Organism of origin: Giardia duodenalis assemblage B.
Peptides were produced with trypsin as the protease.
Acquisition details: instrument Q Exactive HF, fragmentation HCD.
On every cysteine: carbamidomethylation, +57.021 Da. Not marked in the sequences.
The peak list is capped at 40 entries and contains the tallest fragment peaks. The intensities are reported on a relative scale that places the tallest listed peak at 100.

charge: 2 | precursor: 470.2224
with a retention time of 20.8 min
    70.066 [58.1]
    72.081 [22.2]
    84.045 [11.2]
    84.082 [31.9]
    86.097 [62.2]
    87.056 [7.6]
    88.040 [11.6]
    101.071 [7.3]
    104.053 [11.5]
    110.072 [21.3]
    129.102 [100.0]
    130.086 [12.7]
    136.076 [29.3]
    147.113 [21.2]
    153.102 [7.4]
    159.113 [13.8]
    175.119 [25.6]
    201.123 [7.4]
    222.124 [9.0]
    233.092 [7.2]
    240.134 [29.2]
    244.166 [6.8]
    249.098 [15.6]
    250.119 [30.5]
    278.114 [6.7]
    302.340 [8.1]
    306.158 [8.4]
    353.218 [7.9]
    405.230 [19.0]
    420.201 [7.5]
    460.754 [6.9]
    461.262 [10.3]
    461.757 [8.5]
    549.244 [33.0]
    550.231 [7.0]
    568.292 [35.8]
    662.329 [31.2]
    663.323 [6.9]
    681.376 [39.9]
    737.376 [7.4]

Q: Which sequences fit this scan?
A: NYIEMNR
Match probability: 0.98
Could also be: none close

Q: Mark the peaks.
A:
84.05,E-H2O immonium
86.10,L/I immonium
87.06,a1
104.05,M immonium
136.08,Y immonium
175.12,y1
250.12,a2
278.11,b2
420.20,y3
549.24,y4
662.33,y5